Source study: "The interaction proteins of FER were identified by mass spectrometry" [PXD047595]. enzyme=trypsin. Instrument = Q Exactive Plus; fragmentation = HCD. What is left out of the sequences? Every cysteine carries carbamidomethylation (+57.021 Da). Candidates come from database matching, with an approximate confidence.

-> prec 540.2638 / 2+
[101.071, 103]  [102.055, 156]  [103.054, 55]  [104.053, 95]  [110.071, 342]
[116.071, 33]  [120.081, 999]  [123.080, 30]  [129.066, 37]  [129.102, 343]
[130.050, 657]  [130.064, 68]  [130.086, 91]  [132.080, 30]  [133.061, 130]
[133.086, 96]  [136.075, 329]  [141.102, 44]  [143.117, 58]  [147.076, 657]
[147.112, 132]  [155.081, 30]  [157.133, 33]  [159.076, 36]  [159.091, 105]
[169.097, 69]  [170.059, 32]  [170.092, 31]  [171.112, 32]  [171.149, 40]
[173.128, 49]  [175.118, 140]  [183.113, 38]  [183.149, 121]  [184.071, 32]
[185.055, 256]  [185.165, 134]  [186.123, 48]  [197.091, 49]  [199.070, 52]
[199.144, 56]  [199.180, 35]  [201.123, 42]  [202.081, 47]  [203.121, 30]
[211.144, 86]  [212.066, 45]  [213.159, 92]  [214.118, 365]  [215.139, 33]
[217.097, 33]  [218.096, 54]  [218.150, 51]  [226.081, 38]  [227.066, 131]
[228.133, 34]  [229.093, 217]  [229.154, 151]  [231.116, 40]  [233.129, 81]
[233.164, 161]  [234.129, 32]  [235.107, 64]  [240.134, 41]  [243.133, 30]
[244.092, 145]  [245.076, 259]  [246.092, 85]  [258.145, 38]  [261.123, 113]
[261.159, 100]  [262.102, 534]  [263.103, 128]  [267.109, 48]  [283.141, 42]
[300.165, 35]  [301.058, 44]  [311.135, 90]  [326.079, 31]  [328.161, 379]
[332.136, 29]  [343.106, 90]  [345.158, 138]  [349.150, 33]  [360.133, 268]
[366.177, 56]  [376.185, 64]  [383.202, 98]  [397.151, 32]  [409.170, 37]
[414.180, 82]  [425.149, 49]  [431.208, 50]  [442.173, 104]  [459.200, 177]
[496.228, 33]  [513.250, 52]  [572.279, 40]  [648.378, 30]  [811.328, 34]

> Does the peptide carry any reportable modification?
No.

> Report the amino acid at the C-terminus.
Glutamine (Q)

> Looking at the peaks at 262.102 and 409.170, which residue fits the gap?
The residue mass of phenylalanine (F) is 147.068, which matches the gap of 147.068.

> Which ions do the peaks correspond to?
147.076 -> y1 +Q, 262.102 -> y2 +D, 409.170 -> y3 +F, 214.118 -> b2 +VN, 328.161 -> b3 +N, 459.200 -> b4 +M, 129.066 -> y1-H2O, 130.050 -> y1-NH3, 244.092 -> y2-H2O, 245.076 -> y2-NH3, 197.091 -> b2-NH3, 311.135 -> b3-NH3, 442.173 -> b4-NH3, 186.123 -> a2, 300.165 -> a3, 431.208 -> a4, 185.165 -> internal VL-CO, 203.121 -> internal MV-CO, 213.159 -> internal VL, 218.096 -> internal NM-CO, 229.093 -> internal NN, 231.116 -> internal MV, 233.164 -> internal LF-CO, 235.107 -> internal FD-CO, 246.092 -> internal NM, 261.159 -> internal LF, 263.103 -> internal FD, 345.158 -> internal NMV, 360.133 -> internal NNM, 376.185 -> internal LFD, 101.071 -> immonium Q, 104.053 -> immonium M, 120.081 -> immonium F

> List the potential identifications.
1. VNNMVLFDQ (confidence 0.99)

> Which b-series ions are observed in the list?
b2, b3 and b4.